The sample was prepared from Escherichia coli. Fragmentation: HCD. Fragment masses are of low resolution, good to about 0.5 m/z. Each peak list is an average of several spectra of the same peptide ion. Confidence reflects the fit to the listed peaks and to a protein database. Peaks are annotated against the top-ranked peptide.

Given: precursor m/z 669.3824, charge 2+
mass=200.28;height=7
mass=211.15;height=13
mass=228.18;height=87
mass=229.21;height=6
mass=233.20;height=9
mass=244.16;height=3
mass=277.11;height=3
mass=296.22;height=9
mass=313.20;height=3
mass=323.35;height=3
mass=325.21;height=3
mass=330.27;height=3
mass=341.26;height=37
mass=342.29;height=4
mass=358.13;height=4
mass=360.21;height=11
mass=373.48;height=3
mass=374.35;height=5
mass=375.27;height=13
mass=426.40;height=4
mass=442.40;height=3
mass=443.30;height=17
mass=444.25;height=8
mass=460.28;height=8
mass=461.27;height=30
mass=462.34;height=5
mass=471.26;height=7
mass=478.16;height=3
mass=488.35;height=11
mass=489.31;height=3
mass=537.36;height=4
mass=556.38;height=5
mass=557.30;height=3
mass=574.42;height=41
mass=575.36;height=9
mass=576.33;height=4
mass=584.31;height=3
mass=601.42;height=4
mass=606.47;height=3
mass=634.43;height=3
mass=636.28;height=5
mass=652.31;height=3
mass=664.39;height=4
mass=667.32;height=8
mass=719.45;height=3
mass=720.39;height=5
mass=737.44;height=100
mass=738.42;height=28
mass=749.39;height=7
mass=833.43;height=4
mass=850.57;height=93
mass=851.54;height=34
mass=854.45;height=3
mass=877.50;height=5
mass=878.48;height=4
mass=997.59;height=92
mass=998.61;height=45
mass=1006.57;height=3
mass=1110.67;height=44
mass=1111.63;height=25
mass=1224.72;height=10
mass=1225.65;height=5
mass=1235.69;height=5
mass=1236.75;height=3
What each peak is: 360.21 y3 +GQR; 461.27 y4 +T; 574.42 y5 +I; 737.44 y6 +Y; 850.57 y7 +L; 997.59 y8 +F; 1110.67 y9 +L; 1224.72 y10 +N; 228.18 b2 +LN; 341.26 b3 +L; 488.35 b4 +F; 601.42 b5 +L; 877.50 b7 +YI; 443.30 y4-H2O; 556.38 y5-H2O; 719.45 y6-H2O; 720.39 y6-NH3; 833.43 y7-NH3; 211.15 b2-NH3; 323.35 b3-H2O; 471.26 b4-NH3; 584.31 b5-NH3; 200.28 a2; 313.20 a3; 460.28 a4; 462.34 y4 13C; 489.31 b4 13C; 575.36 y5 13C; 738.42 y6 13C; 851.54 y7 13C; 998.61 y8 13C; 1111.63 y9 13C; 1225.65 y10 13C
Call: LNLFLYITGQR - 99%
Modifications: none
Chemical formula: C63H100N16O16
Share of listed intensity explained: 85%
Bond coverage: 8 of 10
Species: Escherichia coli